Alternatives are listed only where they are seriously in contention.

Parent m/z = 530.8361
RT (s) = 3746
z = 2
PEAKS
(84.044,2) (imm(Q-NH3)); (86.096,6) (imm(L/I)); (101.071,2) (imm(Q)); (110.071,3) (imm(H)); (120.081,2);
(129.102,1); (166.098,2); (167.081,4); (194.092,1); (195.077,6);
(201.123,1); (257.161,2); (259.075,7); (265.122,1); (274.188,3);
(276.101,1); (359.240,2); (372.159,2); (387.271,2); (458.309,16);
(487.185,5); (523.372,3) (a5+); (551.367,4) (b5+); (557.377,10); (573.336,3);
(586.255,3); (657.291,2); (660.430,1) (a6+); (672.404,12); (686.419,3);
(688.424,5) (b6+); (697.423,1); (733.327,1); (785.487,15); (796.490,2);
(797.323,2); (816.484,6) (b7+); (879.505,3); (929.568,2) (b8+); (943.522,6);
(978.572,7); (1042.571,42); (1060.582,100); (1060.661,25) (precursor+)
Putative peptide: RLAPLHQLL (prob. 0.85); or something else (prob. 0.15)
Modifications: none; Precursor mass error: +2.2 ppm; Share of listed intensity explained: 18%; Backbone bonds with an ion: 4 of 8; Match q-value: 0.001; Taxon: Homo sapiens; Neutral mass: 1059.658 Da; Order taken from the database: R1-L5
Looks chimeric with: QM[+15.9949]LDVAIRV [z=2] - 274.188 (y2+); 276.101 (b2+); 387.271 (y3+); 458.309 (y4+); 557.377 (y5+); 672.404 (y6+); 785.487 (y7+)

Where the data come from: Organism(s): Homo sapiens. The sample: run type: fraction series; strain: SK-N-MC expressing HLA-A*02:01; material: cells; health: Ewing sarcoma; treatment: untreated; extract: HLA class I peptides (bb7.2 immunoprecipitation); fraction: 5. No enzymatic digestion preceded the measurement of these peptides. Which instrument? Orbitrap Fusion.